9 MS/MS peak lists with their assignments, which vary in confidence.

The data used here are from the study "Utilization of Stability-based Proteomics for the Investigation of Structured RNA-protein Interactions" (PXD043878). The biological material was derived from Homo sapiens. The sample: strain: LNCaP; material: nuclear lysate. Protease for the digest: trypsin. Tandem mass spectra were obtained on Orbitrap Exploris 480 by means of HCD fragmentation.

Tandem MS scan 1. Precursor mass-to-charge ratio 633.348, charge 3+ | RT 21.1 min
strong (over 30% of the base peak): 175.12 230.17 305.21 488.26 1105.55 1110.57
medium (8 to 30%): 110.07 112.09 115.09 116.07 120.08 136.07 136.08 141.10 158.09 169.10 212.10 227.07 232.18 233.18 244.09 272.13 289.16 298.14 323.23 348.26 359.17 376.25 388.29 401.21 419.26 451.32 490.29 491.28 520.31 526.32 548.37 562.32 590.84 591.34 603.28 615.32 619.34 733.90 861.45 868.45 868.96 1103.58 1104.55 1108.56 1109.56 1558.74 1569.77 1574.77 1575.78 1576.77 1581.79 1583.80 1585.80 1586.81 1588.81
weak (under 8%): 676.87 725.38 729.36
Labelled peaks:
| m/z | ion |
|---|---|
| 175.12 | y1 |
| 289.16 | y2 |
| 488.26 | y4 |
| 603.28 | y5 |
| 419.26 | b1 |
| 490.29 | b2 |
| 619.34 | b3 |
| 861.45 | b5 |
| 158.09 | y1-NH3 |
| 272.13 | y2-NH3 |
| 591.34 | a3 |
| 112.09 | immonium R-NH3 |
| 305.21 | whole tag |
Best hit: [TMTpro]-NAELEK[TMTpro]DAQNR at M+2 (prob. 99%)
Modified residues: a TMTpro tag on the N-terminus and a TMTpro tag on K6

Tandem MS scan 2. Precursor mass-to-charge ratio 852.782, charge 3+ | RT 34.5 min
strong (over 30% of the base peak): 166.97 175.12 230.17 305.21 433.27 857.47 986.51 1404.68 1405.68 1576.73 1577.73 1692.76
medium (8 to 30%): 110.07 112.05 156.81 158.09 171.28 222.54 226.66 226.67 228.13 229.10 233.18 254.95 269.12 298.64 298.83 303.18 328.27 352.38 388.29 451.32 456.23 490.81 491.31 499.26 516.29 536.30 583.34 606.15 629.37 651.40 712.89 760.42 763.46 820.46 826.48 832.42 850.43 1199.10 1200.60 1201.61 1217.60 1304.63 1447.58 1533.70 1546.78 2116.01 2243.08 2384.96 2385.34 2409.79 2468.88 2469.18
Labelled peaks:
| m/z | ion |
|---|---|
| 175.12 | y1 |
| 303.18 | y2 |
| 516.29 | y4 |
| 629.37 | y5 |
| 760.42 | y6 |
| 857.47 | y7 |
| 986.51 | y8 |
| 1404.68 | y12 |
| 1576.73 | y14 |
| 433.27 | b1 |
| 490.81 | b3++ |
| 850.43 | b10++ |
| 158.09 | y1-NH3 |
| 499.26 | y4-NH3 |
| 712.89 | b8-NH3++ |
| 456.23 | internal-PMLN |
| 305.21 | whole tag |
| 491.31 | b3++ iso1 |
| 1405.68 | y12 iso1 |
| 1577.73 | y14 iso1 |
Best hit: [TMTpro]-QK[TMTpro]N[Deamidated]GDTSTEEPMLNVQR (prob. 90%)
Modified residues: a TMTpro tag on the N-terminus, a TMTpro tag on K2 and deamidation on N3

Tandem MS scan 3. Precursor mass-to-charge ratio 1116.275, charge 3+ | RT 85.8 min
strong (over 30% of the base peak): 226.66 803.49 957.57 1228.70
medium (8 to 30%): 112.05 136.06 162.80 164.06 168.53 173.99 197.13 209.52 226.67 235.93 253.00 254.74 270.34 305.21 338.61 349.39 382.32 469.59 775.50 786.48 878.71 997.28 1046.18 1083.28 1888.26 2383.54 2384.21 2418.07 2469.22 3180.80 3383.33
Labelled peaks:
| m/z | ion |
|---|---|
| 803.49 | b5 |
| 957.57 | b7 |
| 1228.70 | b10 |
| 786.48 | b5-NH3 |
| 775.50 | a5 |
| 305.21 | whole tag |
Best hit: [TMTpro]-GLLSQPGPSSLMPVLGYDPPQLYLTQLR at M+2 (prob. 60%)

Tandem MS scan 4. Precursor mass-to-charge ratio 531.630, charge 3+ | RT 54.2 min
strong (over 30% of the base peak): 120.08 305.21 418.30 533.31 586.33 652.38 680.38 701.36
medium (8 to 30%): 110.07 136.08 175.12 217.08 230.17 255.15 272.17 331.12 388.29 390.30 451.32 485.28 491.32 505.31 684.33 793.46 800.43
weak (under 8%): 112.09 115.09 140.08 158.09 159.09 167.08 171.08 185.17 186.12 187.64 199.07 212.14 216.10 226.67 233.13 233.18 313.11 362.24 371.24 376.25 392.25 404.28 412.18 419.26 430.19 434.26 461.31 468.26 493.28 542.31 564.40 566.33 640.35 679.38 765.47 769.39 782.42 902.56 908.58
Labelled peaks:
| m/z | ion |
|---|---|
| 175.12 | y1 |
| 272.17 | y2 |
| 371.24 | y3 |
| 186.12 | y3++ |
| 485.28 | y4 |
| 586.33 | y5 |
| 701.36 | y6 |
| 800.43 | y7 |
| 533.31 | b2 |
| 680.38 | b3 |
| 793.46 | b4 |
| 158.09 | y1-NH3 |
| 255.15 | y2-NH3 |
| 468.26 | y4-NH3 |
| 684.33 | y6-NH3 |
| 782.42 | y7-H2O |
| 505.31 | a2 |
| 652.38 | a3 |
| 765.47 | a4 |
| 199.07 | internal-N[Deamidated]T-H2O |
| 216.10 | internal-TN |
| 217.08 | internal-N[Deamidated]T |
| 313.11 | internal-N[Deamidated]TN-H2O |
| 331.12 | internal-N[Deamidated]TN |
| 430.19 | internal-VN[Deamidated]TN |
| 112.09 | immonium R-NH3 |
| 120.08 | immonium F |
| 305.21 | whole tag |
Best hit: [TMTpro]-PMFIVN[Deamidated]TNVPR (prob. 99%)
Modified residues: a TMTpro tag on the N-terminus and deamidation on N6

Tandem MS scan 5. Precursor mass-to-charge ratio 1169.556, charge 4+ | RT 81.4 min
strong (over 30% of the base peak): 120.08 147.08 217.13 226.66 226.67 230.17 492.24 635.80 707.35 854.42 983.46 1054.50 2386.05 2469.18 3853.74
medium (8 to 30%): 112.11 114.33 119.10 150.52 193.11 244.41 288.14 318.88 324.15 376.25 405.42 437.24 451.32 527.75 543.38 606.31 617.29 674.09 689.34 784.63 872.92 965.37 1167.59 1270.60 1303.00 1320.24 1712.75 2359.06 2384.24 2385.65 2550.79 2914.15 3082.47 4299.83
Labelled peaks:
| m/z | ion |
|---|---|
| 147.08 | y1 |
| 376.25 | b1 |
| 606.31 | b3 |
| 707.35 | b4 |
| 854.42 | b5 |
| 983.46 | b6 |
| 1054.50 | b7 |
| 1167.59 | b8 |
| 1270.60 | b9 |
| 689.34 | b4-H2O |
| 288.14 | internal-ALC |
| 324.15 | internal-PPE |
| 437.24 | internal-PPEL |
| 120.08 | immonium F |
Best hit: [TMTpro]-ADDTFEALCIEPFSSPPELPDVM[Oxidation]K[TMTpro]PQDSGSSAN[Deamidated]EQAVQ (prob. 25%) / [TMTpro]-ADDTFEALCIEPFSSPPELPDVM[Oxidation]K[TMTpro]PQDSGSSANEQAVQ at M+1 (prob. 20%) / [TMTpro]-ADDTFEALCIEPFSSPPELPDVM[Oxidation]K[TMTpro]PQDSGSSANEQ[Deamidated]AVQ (prob. 5%) / [TMTpro]-ADDTFEALCIEPFSSPPELPDVM[Oxidation]K[TMTpro]PQ[Deamidated]DSGSSANEQAVQ (prob. 5%)

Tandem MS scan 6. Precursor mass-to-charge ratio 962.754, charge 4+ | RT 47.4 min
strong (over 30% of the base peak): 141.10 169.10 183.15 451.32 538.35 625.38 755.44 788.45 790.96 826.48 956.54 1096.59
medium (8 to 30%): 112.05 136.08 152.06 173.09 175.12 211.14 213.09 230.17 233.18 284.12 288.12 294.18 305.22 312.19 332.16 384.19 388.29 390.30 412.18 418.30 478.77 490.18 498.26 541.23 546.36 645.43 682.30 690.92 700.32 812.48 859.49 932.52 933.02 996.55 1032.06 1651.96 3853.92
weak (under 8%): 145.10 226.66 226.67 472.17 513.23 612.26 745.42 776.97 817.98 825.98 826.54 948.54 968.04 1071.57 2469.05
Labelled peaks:
| m/z | ion |
|---|---|
| 451.32 | y1 |
| 538.35 | y2 |
| 625.38 | y3 |
| 788.45 | y4 |
| 859.49 | y5 |
| 956.54 | y6 |
| 478.77 | y6++ |
| 1071.57 | y7 |
| 418.30 | b1 |
| 546.36 | b2 |
| 645.43 | b3 |
| 948.54 | b6 |
| 690.92 | b7++ |
| 755.44 | b8++ |
| 790.96 | b9++ |
| 1651.96 | b10 |
| 826.48 | b10++ |
| 932.52 | b12++ |
| 968.04 | b13++ |
| 996.55 | b14++ |
| 1032.06 | b15++ |
| 1096.59 | b16++ |
| 390.30 | a1 |
| 141.10 | internal-AP-CO |
| 145.10 | internal-TA-CO |
| 169.10 | internal-AP |
| 173.09 | internal-TA |
| 183.15 | internal-PI-CO |
| 211.14 | internal-PI |
| 213.09 | internal-PD |
| 284.12 | internal-APD |
| 288.12 | internal-TAD |
| 294.18 | internal-PIT-H2O |
| 312.19 | internal-PIT |
| 332.16 | internal-PAY |
| 412.18 | internal-PDAGA |
| 498.26 | internal-PITAD |
| 541.23 | internal-PDAGAE |
| 136.08 | immonium Y |
| 305.22 | whole tag |
| 933.02 | b12++ iso1 |
Best hit: [TMTpro]-IQVSSEK[TMTpro]EAAPDAGAEPITADSDPAYSSK[TMTpro] at M+1 (prob. 99%)
Modified residues: a TMTpro tag on the N-terminus, a TMTpro tag on K7 and a TMTpro tag on K29

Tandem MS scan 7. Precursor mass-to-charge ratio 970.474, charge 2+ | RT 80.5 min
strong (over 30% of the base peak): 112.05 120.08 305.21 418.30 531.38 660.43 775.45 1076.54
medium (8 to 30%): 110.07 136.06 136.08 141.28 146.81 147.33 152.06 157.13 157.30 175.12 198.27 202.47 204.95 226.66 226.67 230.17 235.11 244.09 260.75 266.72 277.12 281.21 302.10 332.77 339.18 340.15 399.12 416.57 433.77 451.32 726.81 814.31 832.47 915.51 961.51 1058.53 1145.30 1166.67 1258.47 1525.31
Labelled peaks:
| m/z | ion |
|---|---|
| 418.30 | b1 |
| 531.38 | b2 |
| 660.43 | b3 |
| 775.45 | b4 |
| 832.47 | b5 |
| 961.51 | b6 |
| 1076.54 | b7 |
| 1058.53 | b7-H2O |
| 244.09 | internal-GDA |
| 302.10 | internal-EDG |
| 120.08 | immonium F |
| 305.21 | whole tag |
Best hit: [TMTpro]-LLEDGEDFNLGDALD (prob. 99%)
Modified residues: a TMTpro tag on the N-terminus
Cleavage: one end was not made by the enzyme

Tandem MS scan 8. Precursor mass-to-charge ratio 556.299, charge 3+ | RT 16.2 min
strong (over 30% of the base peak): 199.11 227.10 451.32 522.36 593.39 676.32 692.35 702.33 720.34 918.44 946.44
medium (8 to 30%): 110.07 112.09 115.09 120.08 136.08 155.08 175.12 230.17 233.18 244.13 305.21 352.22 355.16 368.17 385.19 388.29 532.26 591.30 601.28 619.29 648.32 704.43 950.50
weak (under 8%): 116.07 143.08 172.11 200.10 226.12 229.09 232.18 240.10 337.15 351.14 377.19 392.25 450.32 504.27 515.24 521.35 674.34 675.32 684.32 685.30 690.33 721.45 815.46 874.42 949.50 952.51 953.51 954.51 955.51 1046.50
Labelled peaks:
| m/z | ion |
|---|---|
| 451.32 | y1 |
| 522.36 | y2 |
| 593.39 | y3 |
| 721.45 | y4 |
| 229.09 | b2 |
| 385.19 | b3 |
| 532.26 | b4 |
| 619.29 | b5 |
| 720.34 | b6 |
| 946.44 | b8 |
| 704.43 | y4-NH3 |
| 368.17 | b3-NH3 |
| 515.24 | b4-NH3 |
| 601.28 | b5-H2O |
| 702.33 | b6-H2O |
| 504.27 | a4 |
| 591.30 | a5 |
| 692.35 | a6 |
| 918.44 | a8 |
| 115.09 | internal-AA-CO |
| 143.08 | internal-AA |
| 172.11 | internal-QA-CO |
| 199.11 | internal-TP |
| 200.10 | internal-QA |
| 227.10 | internal-PE |
| 337.15 | internal-PEQ-H2O |
| 355.16 | internal-PEQ |
| 112.09 | immonium R-NH3 |
| 120.08 | immonium F |
| 305.21 | whole tag |
Best hit: NNRFSTPEQAAK[TMTpro] (prob. 99%)
Modified residues: a TMTpro tag on K12

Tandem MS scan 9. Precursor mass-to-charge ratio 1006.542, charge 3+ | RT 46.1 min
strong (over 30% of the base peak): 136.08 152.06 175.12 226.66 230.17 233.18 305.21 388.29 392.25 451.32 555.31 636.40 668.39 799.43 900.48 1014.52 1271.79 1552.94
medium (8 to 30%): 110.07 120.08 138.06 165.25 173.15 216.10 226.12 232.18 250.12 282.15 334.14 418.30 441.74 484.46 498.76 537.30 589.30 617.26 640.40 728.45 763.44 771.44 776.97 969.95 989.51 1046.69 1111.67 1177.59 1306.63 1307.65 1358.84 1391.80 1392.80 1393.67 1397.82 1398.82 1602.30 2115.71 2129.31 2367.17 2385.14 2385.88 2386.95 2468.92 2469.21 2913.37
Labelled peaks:
| m/z | ion |
|---|---|
| 451.32 | y1 |
| 1046.69 | y3 |
| 1271.79 | y5 |
| 636.40 | y5++ |
| 1358.84 | y6 |
| 728.45 | y7++ |
| 1552.94 | y8 |
| 776.97 | y8++ |
| 392.25 | b1 |
| 555.31 | b2 |
| 668.39 | b3 |
| 799.43 | b4 |
| 900.48 | b5 |
| 1014.52 | b6 |
| 1177.59 | b7 |
| 1306.63 | b8 |
| 1393.67 | b9 |
| 537.30 | b2-H2O |
| 640.40 | a3 |
| 771.44 | a4 |
| 216.10 | internal-TN |
| 226.12 | internal-PQ |
| 282.15 | internal-PPS |
| 136.08 | immonium Y |
| 305.21 | whole tag |
Best hit: [TMTpro]-SYLMTNYESAPPSPQYK[TMTpro]K[TMTpro] at M+1 (prob. 99%)
Modified residues: a TMTpro tag on the N-terminus, a TMTpro tag on K17 and a TMTpro tag on K18